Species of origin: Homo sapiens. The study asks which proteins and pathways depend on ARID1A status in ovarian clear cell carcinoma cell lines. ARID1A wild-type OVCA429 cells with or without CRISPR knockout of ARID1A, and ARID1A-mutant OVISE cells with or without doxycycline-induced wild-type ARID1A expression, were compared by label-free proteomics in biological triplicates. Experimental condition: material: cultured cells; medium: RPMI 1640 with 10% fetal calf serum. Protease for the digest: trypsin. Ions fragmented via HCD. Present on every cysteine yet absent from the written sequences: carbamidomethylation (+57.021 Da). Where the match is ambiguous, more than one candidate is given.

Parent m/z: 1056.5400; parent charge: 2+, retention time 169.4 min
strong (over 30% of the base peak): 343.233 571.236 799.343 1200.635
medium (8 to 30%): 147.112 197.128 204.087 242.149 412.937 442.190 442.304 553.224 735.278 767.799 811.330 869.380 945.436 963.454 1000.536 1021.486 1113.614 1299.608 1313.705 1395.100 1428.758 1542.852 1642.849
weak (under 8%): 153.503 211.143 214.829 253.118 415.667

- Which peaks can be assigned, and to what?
  147.11: y1, 343.23: y3, 442.30: y4, 1000.54: y9, 1113.61: y10, 1200.64: y11, 1428.76: y13, 442.19: b4, 571.24: b5, 799.34: b7, 253.12: b2-H2O, 553.22: b5-H2O, 197.13: internal VP

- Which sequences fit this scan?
  (ac)-LDGNELDLSLSDLNEVPVK
P(correct): 99%

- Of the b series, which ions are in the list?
  b4, b5 and b7.

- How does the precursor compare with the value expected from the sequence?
  Calc. m/z 1056.5390, error +1.0 ppm.

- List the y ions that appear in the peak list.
  y1, y3, y4, y9, y10, y11 and y13.